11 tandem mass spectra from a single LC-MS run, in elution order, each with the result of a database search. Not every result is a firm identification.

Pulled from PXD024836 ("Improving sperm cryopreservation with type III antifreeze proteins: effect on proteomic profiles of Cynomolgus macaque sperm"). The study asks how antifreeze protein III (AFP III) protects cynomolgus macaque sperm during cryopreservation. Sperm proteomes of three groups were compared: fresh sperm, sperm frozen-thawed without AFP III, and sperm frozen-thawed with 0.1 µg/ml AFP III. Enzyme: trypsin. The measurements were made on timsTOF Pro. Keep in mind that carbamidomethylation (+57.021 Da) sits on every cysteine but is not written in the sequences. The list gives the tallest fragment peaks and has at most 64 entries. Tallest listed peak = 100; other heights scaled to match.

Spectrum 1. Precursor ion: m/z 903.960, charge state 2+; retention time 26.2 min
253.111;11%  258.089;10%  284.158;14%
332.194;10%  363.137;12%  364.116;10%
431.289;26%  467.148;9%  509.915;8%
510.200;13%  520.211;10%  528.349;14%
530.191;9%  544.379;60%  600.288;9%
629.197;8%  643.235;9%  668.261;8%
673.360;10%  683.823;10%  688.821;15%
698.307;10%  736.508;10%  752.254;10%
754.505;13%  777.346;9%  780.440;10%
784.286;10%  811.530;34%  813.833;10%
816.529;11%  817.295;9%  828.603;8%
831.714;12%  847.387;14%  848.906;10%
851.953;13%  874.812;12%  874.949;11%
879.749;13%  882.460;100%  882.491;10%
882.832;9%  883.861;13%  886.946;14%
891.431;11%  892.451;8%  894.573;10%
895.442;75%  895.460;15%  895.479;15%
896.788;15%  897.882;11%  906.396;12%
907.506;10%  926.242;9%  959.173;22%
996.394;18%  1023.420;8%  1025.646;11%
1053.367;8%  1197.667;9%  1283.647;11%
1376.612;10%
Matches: {"HNEETGDNVGPLIIK(+43.01)K": "outside chance, 25%", "HNEETGDNVGPLIIKK(+43.01)": "outside chance, 10%", "something unlisted": "favoured, 65%"}
The peaks do not settle the modification site.
Neutral mass: 1805.905 Da
Ion assignments for the leading candidate: 363.137 b3-H2O | 364.116 b3-NH3 | 431.289 y3 | 510.200 b4 | 544.379 y4 | 668.261 b6 | 688.821 b13^2 | 754.505 y6 | 811.530 y7 | 895.460 precursor-NH3^2 | 996.394 b9 | 1376.612 b13

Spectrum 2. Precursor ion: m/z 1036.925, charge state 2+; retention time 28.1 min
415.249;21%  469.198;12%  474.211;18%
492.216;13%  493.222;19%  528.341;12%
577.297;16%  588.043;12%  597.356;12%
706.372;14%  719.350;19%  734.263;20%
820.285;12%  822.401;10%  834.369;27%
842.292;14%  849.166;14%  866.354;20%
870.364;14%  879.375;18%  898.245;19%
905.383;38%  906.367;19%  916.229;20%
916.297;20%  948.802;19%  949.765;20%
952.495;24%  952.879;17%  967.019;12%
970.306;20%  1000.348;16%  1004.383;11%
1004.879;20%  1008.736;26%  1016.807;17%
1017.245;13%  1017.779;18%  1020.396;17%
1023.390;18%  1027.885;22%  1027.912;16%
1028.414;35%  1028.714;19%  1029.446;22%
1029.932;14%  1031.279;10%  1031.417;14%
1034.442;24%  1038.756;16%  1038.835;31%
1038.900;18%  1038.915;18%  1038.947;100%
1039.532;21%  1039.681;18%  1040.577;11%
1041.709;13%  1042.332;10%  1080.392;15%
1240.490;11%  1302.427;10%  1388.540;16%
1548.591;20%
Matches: {"GIGDSGYTQCEADNLQCGK": "probable, 85%", "something unlisted": "outside chance, 15%"}
Mods: only the fixed ones | Neutral mass: 2071.835 Da | Peptide ends: one end was not made by the enzyme
Ion assignments: 469.198 b6-H2O | 474.211 y4-H2O | 492.216 y4 | 719.350 y6 | 834.369 y7 | 879.375 b9 | 1027.912 precursor-H2O^2 | 1028.414 precursor-NH3^2 | 1034.442 y9

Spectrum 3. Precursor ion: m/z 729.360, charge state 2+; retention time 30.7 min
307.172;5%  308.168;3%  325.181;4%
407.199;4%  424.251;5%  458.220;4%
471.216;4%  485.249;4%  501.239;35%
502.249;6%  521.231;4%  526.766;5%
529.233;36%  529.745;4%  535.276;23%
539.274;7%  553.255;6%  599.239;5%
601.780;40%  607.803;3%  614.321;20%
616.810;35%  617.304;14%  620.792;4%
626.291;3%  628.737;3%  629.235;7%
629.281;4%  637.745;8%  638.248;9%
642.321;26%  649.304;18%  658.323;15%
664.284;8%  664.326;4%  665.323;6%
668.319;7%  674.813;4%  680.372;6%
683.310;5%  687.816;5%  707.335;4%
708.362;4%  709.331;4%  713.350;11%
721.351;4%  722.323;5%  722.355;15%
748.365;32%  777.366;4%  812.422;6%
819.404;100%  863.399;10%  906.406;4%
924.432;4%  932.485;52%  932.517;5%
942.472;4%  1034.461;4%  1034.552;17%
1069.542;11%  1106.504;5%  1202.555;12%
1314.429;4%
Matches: {"AALPAQELE(-18.01)EYNK": "outside chance, 25%", "something unlisted": "favoured, 75%"}
Neutral mass: 1456.705 Da
Ion assignments: 424.251 b5 | 535.276 b6-NH3 | 553.255 y4 | 601.780 y10^2 | 658.323 y11^2 | 664.284 y5 | 664.326 b7-NH3 | 777.366 y6 | 906.406 y7 | 1034.461 y8 | 1202.555 y10

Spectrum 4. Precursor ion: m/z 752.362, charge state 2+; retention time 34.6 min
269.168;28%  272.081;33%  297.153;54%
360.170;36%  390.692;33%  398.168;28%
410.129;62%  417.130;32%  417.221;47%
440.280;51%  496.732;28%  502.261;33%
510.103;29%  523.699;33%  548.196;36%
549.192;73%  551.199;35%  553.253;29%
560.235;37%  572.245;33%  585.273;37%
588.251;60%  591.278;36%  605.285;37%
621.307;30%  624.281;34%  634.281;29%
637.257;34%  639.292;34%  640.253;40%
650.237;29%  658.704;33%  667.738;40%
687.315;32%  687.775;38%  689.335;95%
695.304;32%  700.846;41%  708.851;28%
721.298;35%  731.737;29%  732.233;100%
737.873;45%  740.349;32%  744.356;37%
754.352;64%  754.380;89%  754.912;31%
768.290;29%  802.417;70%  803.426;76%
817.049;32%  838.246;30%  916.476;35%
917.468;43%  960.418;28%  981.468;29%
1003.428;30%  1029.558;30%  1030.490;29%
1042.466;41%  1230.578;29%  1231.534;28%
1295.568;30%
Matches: {"SSEGNLNLGNLEEK": "favoured, 80%", "something unlisted": "outside chance, 20%"}
Neutral mass: 1502.709 Da
Ion assignments: 588.251 b6 | 689.335 y6 | 708.851 y13^2 | 802.417 y7 | 916.476 y8 | 1029.558 y9

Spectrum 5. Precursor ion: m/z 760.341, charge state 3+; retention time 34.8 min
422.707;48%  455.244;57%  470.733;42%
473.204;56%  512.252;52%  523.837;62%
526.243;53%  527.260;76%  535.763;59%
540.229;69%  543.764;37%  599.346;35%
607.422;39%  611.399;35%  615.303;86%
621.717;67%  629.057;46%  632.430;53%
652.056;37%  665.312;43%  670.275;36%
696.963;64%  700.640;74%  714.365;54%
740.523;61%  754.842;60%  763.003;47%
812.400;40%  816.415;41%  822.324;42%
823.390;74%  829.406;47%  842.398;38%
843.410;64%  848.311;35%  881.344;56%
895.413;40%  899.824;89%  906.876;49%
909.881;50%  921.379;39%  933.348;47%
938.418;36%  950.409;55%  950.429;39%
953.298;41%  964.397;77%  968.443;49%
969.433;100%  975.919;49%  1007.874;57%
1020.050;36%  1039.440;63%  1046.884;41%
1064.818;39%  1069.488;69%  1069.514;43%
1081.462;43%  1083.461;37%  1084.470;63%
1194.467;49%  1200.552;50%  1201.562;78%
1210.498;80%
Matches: {"LDTLRDEPEMQ(-17.03)PTYEMAEK": "uncertain, 40%", "something unlisted": "uncertain, 60%"}
Neutral mass: 2278.001 Da
Ion assignments: 470.733 b8^2 | 526.243 b9-H2O^2 | 540.229 y9^2 | 599.346 b5 | 670.275 y11^2 | 714.365 b6 | 843.410 b7 | 909.881 y15-H2O^2 | 950.429 y8-H2O | 968.443 y8 | 1069.514 b9 | 1083.461 y18^2 | 1200.552 b10 | 1210.498 y10

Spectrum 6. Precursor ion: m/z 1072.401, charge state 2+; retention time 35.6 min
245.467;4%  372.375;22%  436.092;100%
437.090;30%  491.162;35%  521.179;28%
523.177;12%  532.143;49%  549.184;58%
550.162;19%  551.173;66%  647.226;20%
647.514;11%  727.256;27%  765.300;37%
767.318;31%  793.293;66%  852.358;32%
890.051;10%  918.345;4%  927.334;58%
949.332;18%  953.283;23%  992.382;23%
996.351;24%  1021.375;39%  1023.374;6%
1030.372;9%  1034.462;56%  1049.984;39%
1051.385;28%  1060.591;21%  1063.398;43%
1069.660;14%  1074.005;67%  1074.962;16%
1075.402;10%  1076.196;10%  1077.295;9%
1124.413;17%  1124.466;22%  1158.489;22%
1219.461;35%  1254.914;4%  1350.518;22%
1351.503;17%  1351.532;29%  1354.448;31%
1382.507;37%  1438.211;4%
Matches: {"CCDLPFPEQACCAEEEK at M+1": "favoured, 75%", "CCDLPFPEQ(+0.98)ACCAEEEK": "outside chance, 5%", "something unlisted": "outside chance, 20%"}
The 1 Da shift has two readings: isotope or deamidation.
Neutral mass: 2142.787 Da (M+1 peak)
Ion assignments for the leading candidate: 436.092 b3 | 765.300 y6 | 793.293 b6 | 1063.398 precursor-NH3^2 | 1124.413 y9 | 1350.518 y11 | 1351.532 y11 13C

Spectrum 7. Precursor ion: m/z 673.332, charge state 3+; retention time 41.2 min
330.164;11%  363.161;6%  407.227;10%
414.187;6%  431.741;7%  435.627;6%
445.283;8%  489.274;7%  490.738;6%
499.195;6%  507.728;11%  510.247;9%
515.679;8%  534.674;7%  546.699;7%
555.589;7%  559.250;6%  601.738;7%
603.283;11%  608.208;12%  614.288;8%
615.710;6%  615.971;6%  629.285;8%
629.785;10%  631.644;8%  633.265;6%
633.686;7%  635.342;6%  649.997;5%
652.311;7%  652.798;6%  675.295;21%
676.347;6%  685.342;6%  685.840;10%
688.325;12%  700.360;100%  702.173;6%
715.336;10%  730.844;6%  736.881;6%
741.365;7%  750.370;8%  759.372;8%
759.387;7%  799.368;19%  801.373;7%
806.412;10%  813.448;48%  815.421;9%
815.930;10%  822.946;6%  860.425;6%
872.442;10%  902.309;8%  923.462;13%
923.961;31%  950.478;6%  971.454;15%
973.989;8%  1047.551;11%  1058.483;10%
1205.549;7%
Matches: {"ATSEIFHGQSFLAT(-18.01)GSNLR": "favoured, 80%", "ATSEIFHGQSFLATGS(-18.01)NLR": "outside chance, 5%", "something unlisted": "outside chance, 15%"}
The peaks do not settle the modification site.
Neutral mass: 2016.974 Da
Ion assignments for the leading candidate: 330.164 int. SEI | 363.161 int. QSF | 407.227 y8^2 | 489.274 y4 | 603.283 b11^2 | 615.971 y17^3 | 676.347 y13-H2O^2 | 685.342 y13^2 | 685.840 y13^2 13C | 700.360 y7 | 750.370 y14-NH3^2 | 806.412 y15-H2O^2 | 813.448 y8 | 815.421 y15^2 | 815.930 y15^2 13C | 923.462 y17^2 | 971.454 b9 | 973.989 y18^2 | 1047.551 y10 | 1058.483 b10 | 1205.549 b11

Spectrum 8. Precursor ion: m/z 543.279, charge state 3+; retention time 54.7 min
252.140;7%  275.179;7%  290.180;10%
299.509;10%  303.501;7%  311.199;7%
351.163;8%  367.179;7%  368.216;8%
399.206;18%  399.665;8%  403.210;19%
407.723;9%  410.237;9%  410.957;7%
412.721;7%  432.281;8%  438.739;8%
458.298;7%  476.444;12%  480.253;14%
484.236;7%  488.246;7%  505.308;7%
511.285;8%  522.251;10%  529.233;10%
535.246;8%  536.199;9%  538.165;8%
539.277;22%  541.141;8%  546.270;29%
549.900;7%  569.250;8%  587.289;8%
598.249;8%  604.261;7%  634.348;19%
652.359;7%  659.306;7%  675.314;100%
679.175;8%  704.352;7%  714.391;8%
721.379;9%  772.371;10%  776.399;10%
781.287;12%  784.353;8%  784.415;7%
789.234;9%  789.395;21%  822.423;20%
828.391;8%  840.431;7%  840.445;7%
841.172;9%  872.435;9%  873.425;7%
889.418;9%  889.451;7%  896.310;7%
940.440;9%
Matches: {"GS(-18.01)LVAELSTIEFSHR": "uncertain, 55%", "GSLVAE(-18.01)LSTIEFSHR": "outside chance, 30%", "something unlisted": "outside chance, 15%"}
The peaks do not settle the modification site.
Neutral mass: 1626.815 Da
Ion assignments for the leading candidate: 399.206 y3 | 410.237 b5 | 511.285 a6 | 539.277 b6 | 546.270 y4 | 634.348 b7-H2O | 652.359 b7 | 675.314 y5 | 721.379 b8-H2O | 822.423 b9-H2O | 840.445 b9 | 889.451 y7

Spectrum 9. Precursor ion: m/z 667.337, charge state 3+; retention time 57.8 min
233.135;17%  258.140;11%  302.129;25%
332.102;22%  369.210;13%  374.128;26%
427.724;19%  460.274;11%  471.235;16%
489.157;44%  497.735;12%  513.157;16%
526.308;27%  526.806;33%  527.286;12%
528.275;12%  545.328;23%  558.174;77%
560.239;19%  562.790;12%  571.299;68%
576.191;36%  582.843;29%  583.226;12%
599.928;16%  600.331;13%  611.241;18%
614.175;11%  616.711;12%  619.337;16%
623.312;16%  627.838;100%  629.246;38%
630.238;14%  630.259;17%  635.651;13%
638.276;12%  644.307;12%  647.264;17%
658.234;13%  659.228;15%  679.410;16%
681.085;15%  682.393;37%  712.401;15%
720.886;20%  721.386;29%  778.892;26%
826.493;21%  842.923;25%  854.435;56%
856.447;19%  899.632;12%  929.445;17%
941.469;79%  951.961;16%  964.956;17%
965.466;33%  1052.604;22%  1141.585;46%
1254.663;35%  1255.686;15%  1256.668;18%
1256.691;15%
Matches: {"VS(-18.01)FEDSVISLSGDHSIIGR": "outside chance, 35%", "something unlisted": "favoured, 65%"}
Neutral mass: 1998.989 Da
Ion assignments: 258.140 int. LSG | 302.129 int. DSV | 427.724 y8^2 | 471.235 y9^2 | 545.328 y5 | 560.239 b5 | 562.790 y11-NH3^2 | 571.299 y11^2 | 619.337 y12-NH3^2 | 627.838 y12^2 | 629.246 b6-H2O | 647.264 b6 | 682.393 y6 | 720.886 y14^2 | 721.386 y14^2 13C | 842.923 y16^2 | 854.435 y8 | 941.469 y9 | 1141.585 y11 | 1254.663 y12

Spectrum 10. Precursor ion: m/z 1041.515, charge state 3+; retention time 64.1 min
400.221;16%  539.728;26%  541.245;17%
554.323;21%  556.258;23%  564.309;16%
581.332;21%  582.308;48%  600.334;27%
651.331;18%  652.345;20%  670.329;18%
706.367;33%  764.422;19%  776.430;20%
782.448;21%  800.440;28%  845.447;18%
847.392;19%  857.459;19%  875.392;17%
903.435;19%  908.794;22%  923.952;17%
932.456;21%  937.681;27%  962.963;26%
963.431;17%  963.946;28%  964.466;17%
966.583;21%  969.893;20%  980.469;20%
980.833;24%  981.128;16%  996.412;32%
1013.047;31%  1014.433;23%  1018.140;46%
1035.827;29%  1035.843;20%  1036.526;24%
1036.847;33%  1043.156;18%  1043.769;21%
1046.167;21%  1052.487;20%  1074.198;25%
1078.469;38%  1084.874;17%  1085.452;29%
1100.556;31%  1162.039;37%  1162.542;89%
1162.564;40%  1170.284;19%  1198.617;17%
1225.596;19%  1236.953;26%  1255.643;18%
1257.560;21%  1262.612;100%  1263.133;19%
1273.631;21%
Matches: {"LASQSLSIGNQVGSPESGHFYGLDLYGGLR": "outside chance, 35%", "something unlisted": "favoured, 65%"}
Neutral mass: 3121.523 Da
Ion assignments: 400.221 b4 | 582.308 b6-H2O | 600.334 b6 | 670.329 b7-NH3 | 800.440 b8 | 857.459 b9 | 962.963 y18^2 | 1035.843 precursor-NH3^3 | 1162.039 y22^2 | 1162.542 y22^2 13C | 1198.617 b12 | 1255.643 b13 | 1273.631 y11

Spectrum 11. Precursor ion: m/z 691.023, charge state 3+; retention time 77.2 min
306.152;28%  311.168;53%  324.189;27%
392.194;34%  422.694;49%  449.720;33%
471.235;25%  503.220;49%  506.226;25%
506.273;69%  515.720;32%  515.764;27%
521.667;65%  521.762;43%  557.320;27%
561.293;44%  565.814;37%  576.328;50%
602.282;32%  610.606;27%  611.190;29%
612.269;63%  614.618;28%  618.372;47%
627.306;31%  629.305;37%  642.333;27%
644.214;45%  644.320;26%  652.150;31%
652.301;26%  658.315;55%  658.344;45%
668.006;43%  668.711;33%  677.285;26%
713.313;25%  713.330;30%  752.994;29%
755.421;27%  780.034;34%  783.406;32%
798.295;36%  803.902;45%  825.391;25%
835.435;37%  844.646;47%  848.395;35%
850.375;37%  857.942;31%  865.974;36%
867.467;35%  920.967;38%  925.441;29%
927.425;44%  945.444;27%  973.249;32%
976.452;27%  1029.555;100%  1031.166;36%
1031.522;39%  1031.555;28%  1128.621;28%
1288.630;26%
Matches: {"VNQWTTNVVEQT(-18.01)LSQLTK": "outside chance, 25%", "VNQWTTNVVE(-18.01)QTLSQLTK": "outside chance, 10%", "something unlisted": "favoured, 65%"}
The peaks do not settle the modification site.
Neutral mass: 2070.047 Da
Ion assignments for the leading candidate: 506.273 y9-H2O^2 | 576.328 y5 | 612.269 b5-NH3 | 629.305 b5 | 713.330 b6-NH3 | 755.421 y7-NH3 | 920.967 y16-NH3^2 | 925.441 b8-H2O | 1029.555 y9 | 1128.621 y10